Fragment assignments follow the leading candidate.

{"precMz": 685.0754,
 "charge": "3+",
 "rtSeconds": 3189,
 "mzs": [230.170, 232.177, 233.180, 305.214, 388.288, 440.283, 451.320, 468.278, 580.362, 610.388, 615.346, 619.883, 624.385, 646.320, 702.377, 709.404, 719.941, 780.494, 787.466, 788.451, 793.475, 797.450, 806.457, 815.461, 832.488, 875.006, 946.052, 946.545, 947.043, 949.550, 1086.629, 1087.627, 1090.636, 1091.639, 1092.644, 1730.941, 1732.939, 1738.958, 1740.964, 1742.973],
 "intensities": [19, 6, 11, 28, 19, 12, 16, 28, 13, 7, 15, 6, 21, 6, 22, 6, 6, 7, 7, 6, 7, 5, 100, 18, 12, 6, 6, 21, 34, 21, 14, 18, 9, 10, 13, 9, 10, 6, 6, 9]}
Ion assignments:
* 451.320 = y1 +K(tmtpro)
* 580.362 = y2 +E
* 709.404 = y3 +E
* 806.457 = y4 +P
* 619.883 = y5++ +K(tmtpro)
* 719.941 = y7++ +SL
* 793.475 = y8++ +F
* 468.278 = b1 +(tmtpro)-Y
* 615.346 = b2 +F
* 702.377 = b3 +S
* 815.461 = b4 +L
* 624.385 = b5++ +K(tmtpro)
* 788.451 = y4-H2O
* 797.450 = b4-H2O
* 440.283 = a1
* 787.466 = a4
* 780.494 = int(FSLK(tmtpro))
* 305.214 = tag ion
Putative peptide: (tmtpro)-YFSLK(tmtpro)PEEK(tmtpro) (confident, 99%)
Theoretical neutral mass: 2052.2077 Da; Mass error: -1.6 ppm; Backbone bonds with an ion: 8 of 8; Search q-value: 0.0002; Taxon: Homo sapiens; Neutral mass: 2052.204 Da; Order not fixed by the main ion series: none

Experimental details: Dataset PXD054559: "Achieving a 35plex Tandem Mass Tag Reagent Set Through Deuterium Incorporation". Organism of origin: Homo sapiens. Sample conditions: material: cells. Digested with trypsin. Which fragmentation method? HCD.